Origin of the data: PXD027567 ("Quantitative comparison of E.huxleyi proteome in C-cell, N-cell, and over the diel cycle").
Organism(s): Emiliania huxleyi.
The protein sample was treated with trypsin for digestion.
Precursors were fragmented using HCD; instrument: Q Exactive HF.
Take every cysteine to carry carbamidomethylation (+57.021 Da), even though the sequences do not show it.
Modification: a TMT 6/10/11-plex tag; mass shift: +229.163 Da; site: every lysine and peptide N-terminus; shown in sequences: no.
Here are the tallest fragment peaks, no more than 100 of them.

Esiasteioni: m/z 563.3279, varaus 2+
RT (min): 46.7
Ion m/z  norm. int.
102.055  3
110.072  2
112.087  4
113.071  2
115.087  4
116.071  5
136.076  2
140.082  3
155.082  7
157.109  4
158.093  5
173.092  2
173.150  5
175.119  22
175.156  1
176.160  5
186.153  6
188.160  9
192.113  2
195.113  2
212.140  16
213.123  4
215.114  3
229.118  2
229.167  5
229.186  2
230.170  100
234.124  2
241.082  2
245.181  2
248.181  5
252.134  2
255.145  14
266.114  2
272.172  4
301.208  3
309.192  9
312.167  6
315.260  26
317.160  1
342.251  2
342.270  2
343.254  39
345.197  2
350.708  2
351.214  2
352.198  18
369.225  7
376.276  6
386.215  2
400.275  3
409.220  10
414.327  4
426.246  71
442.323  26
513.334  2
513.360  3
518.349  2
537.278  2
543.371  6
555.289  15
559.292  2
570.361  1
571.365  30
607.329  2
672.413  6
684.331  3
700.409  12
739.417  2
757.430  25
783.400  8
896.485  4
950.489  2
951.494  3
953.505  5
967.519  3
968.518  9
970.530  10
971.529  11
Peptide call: IVEEGPPR
Estimated probability: 99%
Modified residues: only the fixed ones
Precursor mass error: +1.8 ppm
Explained intensity: 72%
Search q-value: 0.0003
Precursor neutral mass: 1124.641 Da
Order taken from the database: none
Annotation: tag ion (230.170); y_4 (426.246); b_1 (343.254); b_3 (571.365); a_1 (315.260); b_2 (442.323); b_5 (757.430); y_1 (175.119); y_3-NH3 (352.198); y_5 (555.289); y_2-NH3 (255.145); b_4 (700.409); y_4-NH3 (409.220); y_7 (783.400); int(GP) (155.082); y_3 (369.225); a_3 (543.371); a_4 (672.413); y_1-NH3 (158.093); imm(R-NH3) (112.087); a_2 (414.327); y_2 (272.172); y_1-H2O (157.109); y_6 (684.331); imm(E) (102.055); int(VE) (229.118); y_5-H2O (537.278); int(PP) (195.113); y_3-H2O (351.214); b_5-H2O (739.417); int(GPP) (252.134)